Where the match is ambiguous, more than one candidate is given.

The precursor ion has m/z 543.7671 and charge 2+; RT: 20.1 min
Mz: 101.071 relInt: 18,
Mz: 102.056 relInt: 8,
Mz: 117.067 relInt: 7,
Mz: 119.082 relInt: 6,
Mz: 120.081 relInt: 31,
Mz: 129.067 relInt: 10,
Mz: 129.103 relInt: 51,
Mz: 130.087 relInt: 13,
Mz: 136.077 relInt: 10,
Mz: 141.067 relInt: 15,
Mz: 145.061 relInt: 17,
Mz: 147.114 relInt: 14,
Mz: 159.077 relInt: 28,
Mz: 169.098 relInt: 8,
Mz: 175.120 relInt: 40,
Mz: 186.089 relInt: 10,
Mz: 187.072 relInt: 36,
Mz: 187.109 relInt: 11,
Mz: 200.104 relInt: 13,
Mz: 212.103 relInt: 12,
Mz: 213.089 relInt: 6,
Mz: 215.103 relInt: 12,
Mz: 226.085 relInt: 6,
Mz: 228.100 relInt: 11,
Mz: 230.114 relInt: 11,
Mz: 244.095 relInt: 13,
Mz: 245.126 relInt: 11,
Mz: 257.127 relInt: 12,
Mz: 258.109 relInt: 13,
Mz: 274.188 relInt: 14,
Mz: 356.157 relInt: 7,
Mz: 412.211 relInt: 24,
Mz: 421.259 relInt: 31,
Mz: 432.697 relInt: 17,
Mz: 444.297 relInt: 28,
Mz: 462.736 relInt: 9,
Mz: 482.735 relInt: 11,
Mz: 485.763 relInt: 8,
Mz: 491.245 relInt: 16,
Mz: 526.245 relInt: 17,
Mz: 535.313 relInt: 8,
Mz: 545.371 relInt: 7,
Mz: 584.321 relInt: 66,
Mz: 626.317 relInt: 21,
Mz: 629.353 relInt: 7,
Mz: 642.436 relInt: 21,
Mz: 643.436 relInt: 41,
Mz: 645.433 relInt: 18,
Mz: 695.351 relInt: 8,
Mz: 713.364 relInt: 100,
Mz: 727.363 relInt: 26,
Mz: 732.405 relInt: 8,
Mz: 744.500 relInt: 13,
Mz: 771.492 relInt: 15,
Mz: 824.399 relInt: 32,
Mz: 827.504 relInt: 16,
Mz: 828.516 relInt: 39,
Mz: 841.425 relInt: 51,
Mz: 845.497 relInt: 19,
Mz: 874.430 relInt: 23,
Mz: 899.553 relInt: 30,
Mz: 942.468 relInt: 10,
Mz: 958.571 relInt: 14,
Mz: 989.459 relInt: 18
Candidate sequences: {"SGTQEYFVR": "99%"}
PTMs: none
Formula: C48H71N13O16
Calculated monoisotopic mass: 1085.5142 Da
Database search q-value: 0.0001
Protein: Hydrophobic/amphiphilic exporter-1, HAE1 family (SAMN02745219_00720, A0A1M6CQV4)
Residues: 224-232
Precursor neutral mass: 1085.520 Da
Stretches of unproven order: S1-G2
Peak annotations:
- y5, 713.364
- y4, 584.321
- y6, 841.425
- y1, 175.120
- y6-NH3, 824.399
- y3, 421.259
- imm F, 120.081
- y6-H2O^2+, 412.211
- imm Q, 101.071
- b2, 145.061
- y8-H2O^2+, 491.245
- y2, 274.188
- b3-H2O, 228.100
- y7, 942.468
- imm Y, 136.077
- y7-H2O^2+, 462.736
- y5-H2O, 695.351
- imm E, 102.056
- a2, 117.067
- b4-H2O, 356.157

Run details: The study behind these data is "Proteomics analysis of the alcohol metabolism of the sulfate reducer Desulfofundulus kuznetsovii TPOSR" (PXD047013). The sample was sourced from Desulfofundulus sp. TPOSR. Experimental condition: strain: TPOSR (DSM 110707); genome: GCF_011393055.1; material: cells; treatment: lactate (20 mM) as electron donor; time: mid-exponential phase. Protein cleavage by trypsin. Acquisition details: instrument Orbitrap Exploris 480, fragmentation HCD.